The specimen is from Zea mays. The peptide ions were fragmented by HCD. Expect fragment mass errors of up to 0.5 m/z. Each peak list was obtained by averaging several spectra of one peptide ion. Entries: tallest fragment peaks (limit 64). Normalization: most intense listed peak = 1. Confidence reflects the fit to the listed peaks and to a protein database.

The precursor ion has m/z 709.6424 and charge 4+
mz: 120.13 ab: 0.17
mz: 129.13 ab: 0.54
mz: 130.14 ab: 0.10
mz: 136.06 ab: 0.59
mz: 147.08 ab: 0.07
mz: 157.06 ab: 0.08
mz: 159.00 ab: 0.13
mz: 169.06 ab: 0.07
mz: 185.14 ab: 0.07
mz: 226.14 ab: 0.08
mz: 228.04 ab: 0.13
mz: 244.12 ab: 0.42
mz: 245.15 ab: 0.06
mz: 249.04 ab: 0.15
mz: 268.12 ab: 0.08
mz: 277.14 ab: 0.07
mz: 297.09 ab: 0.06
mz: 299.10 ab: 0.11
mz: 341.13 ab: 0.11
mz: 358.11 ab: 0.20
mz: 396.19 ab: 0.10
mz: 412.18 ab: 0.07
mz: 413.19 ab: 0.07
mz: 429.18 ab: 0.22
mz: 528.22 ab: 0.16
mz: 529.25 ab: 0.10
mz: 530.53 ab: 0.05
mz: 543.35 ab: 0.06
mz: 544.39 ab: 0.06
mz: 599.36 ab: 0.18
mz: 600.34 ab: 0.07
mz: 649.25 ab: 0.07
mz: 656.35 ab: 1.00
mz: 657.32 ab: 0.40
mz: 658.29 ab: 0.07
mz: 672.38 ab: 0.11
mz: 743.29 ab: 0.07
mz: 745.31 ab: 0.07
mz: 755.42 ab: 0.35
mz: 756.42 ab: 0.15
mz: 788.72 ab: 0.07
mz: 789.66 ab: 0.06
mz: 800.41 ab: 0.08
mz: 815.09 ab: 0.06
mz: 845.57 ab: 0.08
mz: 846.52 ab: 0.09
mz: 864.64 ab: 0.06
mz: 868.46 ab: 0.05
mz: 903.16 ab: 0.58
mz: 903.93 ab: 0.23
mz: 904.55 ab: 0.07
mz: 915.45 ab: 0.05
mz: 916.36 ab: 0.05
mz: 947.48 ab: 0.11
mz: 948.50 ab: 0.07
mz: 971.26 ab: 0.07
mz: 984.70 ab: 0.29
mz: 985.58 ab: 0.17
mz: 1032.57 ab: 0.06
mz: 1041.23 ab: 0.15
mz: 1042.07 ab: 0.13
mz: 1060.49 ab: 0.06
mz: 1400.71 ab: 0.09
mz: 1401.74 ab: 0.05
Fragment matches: y1 147.08; y2 244.12; y3 358.11; y4 429.18; y5 528.22; y6 599.36; y7 656.35; y8 755.42; y9 868.46; b2 277.14; b6 672.38; b7 743.29; b8 800.41; b9 947.48; b10 1060.49; b15^2 845.57; b16^2 903.16; b17^2 984.70; b18^2 1041.23; y1-H2O 129.13; y2-H2O 226.14; y3-NH3 341.13; y4-NH3 412.18; a2 249.04; F immonium 120.13; Y immonium 136.06; y6 isotope 600.34; y7 isotope 657.32; y8 isotope 756.42; b9 isotope 948.50
Hits:
1) YLKPAVAGFLMQKELDYLVGAVANPK [almost certain]
Elemental formula: C133H211N31O35S
Calculated mass: 2834.5405 Da
Matched intensity: 70%
Residues whose order the peaks leave open: Y1-L2, K3-V6, M11-L15